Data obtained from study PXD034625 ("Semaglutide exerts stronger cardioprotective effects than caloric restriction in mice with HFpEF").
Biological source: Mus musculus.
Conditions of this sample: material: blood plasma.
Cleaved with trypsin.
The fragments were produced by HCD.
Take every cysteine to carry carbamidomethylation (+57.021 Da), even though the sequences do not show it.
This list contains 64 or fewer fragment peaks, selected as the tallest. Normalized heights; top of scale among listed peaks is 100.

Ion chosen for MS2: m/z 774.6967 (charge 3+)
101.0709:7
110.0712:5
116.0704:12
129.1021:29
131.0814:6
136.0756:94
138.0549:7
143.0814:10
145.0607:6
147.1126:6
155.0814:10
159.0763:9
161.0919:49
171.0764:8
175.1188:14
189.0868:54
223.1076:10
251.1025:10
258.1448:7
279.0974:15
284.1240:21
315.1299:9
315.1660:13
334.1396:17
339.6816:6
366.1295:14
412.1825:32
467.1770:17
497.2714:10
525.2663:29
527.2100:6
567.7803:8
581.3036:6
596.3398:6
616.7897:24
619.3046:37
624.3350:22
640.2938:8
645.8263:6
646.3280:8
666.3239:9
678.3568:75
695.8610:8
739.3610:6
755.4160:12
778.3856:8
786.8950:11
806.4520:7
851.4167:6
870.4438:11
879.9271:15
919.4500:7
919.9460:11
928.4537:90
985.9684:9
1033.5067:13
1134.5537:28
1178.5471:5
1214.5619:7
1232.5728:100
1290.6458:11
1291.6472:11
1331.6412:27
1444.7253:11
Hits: no peptide assigned